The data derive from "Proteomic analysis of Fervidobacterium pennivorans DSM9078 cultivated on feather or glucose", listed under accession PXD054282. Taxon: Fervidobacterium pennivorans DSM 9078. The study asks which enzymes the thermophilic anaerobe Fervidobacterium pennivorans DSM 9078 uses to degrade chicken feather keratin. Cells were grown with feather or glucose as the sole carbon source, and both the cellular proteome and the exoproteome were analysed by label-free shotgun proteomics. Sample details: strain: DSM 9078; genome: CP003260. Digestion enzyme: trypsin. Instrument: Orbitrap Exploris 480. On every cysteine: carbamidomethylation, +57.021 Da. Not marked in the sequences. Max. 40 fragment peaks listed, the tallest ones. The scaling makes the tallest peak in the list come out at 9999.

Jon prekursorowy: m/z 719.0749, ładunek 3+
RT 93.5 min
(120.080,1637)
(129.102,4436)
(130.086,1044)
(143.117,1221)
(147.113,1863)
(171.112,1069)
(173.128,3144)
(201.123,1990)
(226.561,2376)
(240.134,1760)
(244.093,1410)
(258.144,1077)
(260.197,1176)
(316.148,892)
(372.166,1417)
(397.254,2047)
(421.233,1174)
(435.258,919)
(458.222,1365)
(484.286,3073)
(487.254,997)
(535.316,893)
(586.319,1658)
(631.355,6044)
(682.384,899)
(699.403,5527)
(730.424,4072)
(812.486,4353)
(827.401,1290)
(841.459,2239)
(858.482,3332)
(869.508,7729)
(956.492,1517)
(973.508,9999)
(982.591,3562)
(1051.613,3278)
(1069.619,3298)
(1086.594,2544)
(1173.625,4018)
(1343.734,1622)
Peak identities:
  147.113 y(1) +K
  260.197 y(2) +I
  397.254 y(3) +H
  484.286 y(4) +S
  631.355 y(5) +F
  730.424 y(6) +V
  858.482 y(7) +Q
  973.508 y(8) +D
  487.254 y(8)++
  1086.594 y(9) +I
  1173.625 y(10) +S
  1343.734 y(12) +GL
  586.319 b(5)
  699.403 b(6) +L
  812.486 b(7) +I
  869.508 b(8) +G
  435.258 b(8)++
  982.591 b(9) +L
  1069.619 b(10) +S
  535.316 b(10)++
  129.102 y(1)-H2O
  130.086 y(1)-NH3
  841.459 y(7)-NH3
  421.233 y(7)-NH3++
  1051.613 b(10)-H2O
  143.117 int(IG-CO)
  171.112 int(IG)
  173.128 int(LS-CO)
  201.123 int(LS)
  240.134 int(GLS-H2O)
  244.093 int(DQ)
  258.144 int(GLS)
  316.148 int(SID)
  372.166 int(FSH)
  458.222 int(LNTE)
  120.080 immonium F
Peptide: KLNTELIGLSIDQVFSHIK [99%]
Molecular formula: C98H163N25O29
Precursor mass error: -0.9 ppm
Intensity explained: 94%
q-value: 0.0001
Species: Fervidobacterium pennivorans
Observed mass: 2154.203 Da
Order taken from the database: K1-E5